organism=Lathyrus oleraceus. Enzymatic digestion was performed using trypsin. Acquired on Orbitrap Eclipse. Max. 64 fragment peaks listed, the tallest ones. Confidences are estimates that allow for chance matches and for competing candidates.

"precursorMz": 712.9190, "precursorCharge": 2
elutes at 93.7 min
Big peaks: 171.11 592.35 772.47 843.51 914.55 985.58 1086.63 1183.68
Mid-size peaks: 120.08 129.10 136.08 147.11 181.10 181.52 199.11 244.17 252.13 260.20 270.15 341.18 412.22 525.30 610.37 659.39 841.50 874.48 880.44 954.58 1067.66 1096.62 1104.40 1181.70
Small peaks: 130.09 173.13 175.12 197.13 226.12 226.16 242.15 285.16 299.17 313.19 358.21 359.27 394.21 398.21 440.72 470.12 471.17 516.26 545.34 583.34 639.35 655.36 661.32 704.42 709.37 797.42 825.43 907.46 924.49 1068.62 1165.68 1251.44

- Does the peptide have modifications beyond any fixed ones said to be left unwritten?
  Negative.

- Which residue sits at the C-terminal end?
  That is lysine (K).

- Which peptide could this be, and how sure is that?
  {"GAIPTAAAINWVLK": "very strong, 99%"}

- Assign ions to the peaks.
  * 592.35 = y11 2+
* 985.58 = y9
* 1183.68 = y11
* 1086.63 = y10
* 914.55 = y8
* 843.51 = y7
* 772.47 = y6
* 171.11 = int(PT-CO)
* 659.39 = y5
* 199.11 = int(PT)
* 252.13 = int(PTA-H2O)
* 341.18 = int(PTAA)
* 129.10 = y1-H2O
* 181.10 = int(PT-H2O)
* 260.20 = y2
* 412.22 = int(PTAAA)
* 147.11 = y1
* 270.15 = int(PTA)
* 525.30 = int(PTAAAI)
* 242.15 = b3
* 130.09 = y1-NH3
* 545.34 = y4
* 1165.68 = y11-H2O
* 359.27 = y3
* 1068.62 = y10-H2O
* 583.34 = y11-H2O 2+
* 299.17 = int(AIN)

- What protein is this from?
  Protein root UVB sensitive 1 (KIW84_024254, A0A9D5B7H6, Pisum sativum), residues 239 to 252; number of other genes with the same peptide: 1.

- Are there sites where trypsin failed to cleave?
  There are none.